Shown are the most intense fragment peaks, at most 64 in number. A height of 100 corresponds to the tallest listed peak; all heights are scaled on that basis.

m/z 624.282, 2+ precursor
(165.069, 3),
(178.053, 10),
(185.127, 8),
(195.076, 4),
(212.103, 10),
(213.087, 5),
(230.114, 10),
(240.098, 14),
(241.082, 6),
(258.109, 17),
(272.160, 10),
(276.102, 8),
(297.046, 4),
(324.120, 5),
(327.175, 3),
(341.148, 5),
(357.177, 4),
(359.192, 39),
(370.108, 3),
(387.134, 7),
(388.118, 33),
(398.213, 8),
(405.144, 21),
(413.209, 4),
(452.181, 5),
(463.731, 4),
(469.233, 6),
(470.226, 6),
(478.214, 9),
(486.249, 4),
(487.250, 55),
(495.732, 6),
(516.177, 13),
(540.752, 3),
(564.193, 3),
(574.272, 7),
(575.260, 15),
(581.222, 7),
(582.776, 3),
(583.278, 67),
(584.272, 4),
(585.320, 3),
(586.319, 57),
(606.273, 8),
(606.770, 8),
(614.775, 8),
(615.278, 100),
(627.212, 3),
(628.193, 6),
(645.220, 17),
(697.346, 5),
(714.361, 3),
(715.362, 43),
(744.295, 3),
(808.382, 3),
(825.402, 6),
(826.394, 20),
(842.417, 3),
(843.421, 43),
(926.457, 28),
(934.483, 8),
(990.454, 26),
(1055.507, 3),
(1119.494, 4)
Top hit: QEM[Oxidation]QEVQSSR[Label:13C(6)15N(4)] 0.99
Chemical formula: C41[13C]6H80N12[15N]4O21S
Calculated monoisotopic mass: 1246.5487 Da
Explained intensity: 72%
Organism: Homo sapiens
Peak assignments: {"185.127": "y1", "272.160": "y2", "359.192": "y3", "487.250": "y4", "586.319": "y5", "715.362": "y6", "843.421": "y7", "990.454": "y8", "495.732": "y8²⁺", "1119.494": "y9", "258.109": "b2", "405.144": "b3", "470.226": "y4-NH3", "697.346": "y6-H2O", "825.402": "y7-H2O", "826.394": "y7-NH3", "413.209": "y7-H2O²⁺", "926.457": "y8-CH4SO", "463.731": "y8-CH4SO²⁺", "1055.507": "y9-CH4SO", "240.098": "b2-H2O", "241.082": "b2-NH3", "341.148": "b3-CH4SO", "387.134": "b3-H2O", "388.118": "b3-NH3", "516.177": "b4-NH3", "645.220": "b5-NH3", "230.114": "a2", "615.278": "precursor-H2O²⁺", "276.102": "M[Oxidation]Q internal", "357.177": "QEV internal"}

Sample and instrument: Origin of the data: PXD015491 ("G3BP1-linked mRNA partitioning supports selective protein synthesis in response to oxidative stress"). Taxonomy: Homo sapiens. Proteins were subjected to digestion with trypsin. The peptide ions were fragmented by HCD; the mass spectrometer was Orbitrap Fusion Lumos.